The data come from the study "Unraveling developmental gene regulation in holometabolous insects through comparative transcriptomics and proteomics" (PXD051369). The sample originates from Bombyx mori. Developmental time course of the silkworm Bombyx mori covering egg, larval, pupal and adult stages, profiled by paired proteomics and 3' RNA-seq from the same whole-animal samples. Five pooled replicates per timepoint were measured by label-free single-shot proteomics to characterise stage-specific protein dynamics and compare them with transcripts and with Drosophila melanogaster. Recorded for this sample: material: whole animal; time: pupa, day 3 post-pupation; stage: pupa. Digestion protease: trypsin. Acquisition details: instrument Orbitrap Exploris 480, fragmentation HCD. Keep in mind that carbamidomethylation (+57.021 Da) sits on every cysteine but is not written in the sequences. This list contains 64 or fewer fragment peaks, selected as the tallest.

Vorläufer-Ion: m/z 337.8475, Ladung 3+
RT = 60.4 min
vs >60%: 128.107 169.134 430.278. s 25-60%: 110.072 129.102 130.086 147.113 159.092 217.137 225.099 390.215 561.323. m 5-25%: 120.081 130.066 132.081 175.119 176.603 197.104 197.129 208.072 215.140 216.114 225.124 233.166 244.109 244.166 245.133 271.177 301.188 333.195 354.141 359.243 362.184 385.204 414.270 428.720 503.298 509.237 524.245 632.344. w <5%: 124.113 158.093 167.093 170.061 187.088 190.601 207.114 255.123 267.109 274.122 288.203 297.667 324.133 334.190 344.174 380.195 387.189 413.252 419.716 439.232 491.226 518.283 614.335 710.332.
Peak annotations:
y1 +K: 147.113
y2 +W: 333.195
y3 +G: 390.215
y4 +I: 503.298
y5 +E: 632.344
y6^2 +H: 385.204
y7^2 +S: 428.720
b3 +(ac)-LSH: 380.195
b3^2: 190.601
b4 +E: 509.237
b4^2: 255.123
y1-H2O: 129.102
y1-NH3: 130.086
y5-H2O: 614.335
y7-H2O^2: 419.716
b2-H2O: 225.124
b3-H2O: 362.184
b4-H2O: 491.226
a1: 128.107
a2: 215.140
SHE internal: 354.141
imm. H: 110.072
imm. W: 159.092
Top hit: (ac)-LSHEIGWK
Reliability: 85%
Close rivals: none of these, 15%
Elemental formula: C47H70N12O13
Share of listed intensity explained: 45%
Cleavages seen: 7 of 7
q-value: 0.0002
Protein's organism: Bombyx mori
Precursor neutral mass: 1010.521 Da